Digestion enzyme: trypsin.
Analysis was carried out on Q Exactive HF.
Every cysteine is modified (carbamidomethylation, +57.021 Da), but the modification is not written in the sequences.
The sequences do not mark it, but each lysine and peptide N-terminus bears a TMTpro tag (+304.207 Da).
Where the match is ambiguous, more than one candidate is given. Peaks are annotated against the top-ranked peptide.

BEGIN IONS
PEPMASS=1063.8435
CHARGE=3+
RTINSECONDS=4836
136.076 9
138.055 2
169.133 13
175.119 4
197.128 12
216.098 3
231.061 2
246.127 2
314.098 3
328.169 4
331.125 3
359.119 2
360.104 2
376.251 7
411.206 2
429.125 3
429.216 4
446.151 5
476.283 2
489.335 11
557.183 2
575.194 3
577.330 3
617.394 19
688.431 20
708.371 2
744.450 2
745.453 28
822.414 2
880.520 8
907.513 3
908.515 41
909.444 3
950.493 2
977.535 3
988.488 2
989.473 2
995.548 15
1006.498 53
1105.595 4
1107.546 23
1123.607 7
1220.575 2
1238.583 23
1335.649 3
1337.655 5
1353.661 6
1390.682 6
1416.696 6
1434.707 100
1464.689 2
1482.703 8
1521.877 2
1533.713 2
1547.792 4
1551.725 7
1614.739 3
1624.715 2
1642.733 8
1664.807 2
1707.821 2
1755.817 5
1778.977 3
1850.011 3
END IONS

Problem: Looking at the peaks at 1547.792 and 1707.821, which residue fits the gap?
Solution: The separation is 160.029, consistent with cysteine (C) with carbamidomethylation at residue mass 160.031.

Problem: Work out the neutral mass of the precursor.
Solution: Neutral mass: 3188.509 Da; formula: (m/z − 1.00728) × 3.

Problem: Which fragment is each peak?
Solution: y1 = 175.119, y4 = 476.283, y5 = 577.330, y6 = 708.371, y7 = 822.414, y8 = 909.444, y9 = 1006.498, y10 = 1107.546, y11 = 1238.583, y12 = 1337.655, y13 = 1434.707, y14 = 1547.792, y15 = 1707.821, b1 = 376.251, b2 = 489.335, b3 = 617.394, b4 = 688.431, b5 = 745.453, b6 = 908.515, b7 = 995.548, b8 = 1123.607, b10 = 1353.661, b11 = 1482.703, b12 = 1642.733, b13 = 1755.817, y9-H2O = 988.488, y9-NH3 = 989.473, y11-H2O = 1220.575, y13-H2O = 1416.696, b7-H2O = 977.535, b8-H2O = 1105.595, b10-H2O = 1335.649, b11-H2O = 1464.689, b12-H2O = 1624.715, a6 = 880.520, a12 = 1614.739, internal PV-CO = 169.133, internal PV = 197.128, internal SQ = 216.098, internal DD = 231.061, internal PVM = 328.169, internal SQD = 331.125, internal QDD = 359.119, internal DDE = 360.104, internal PVMT = 429.216, internal SQDD = 446.151, Imm-Y = 136.076

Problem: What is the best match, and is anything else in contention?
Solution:
1. AIQAGYSQDDECIPVMTPSNMTSTIR [secure]

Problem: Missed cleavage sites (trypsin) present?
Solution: No site was missed.

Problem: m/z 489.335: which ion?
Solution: mz=489.335; ion=b2; description=the first 2 residues (AI), charge 1+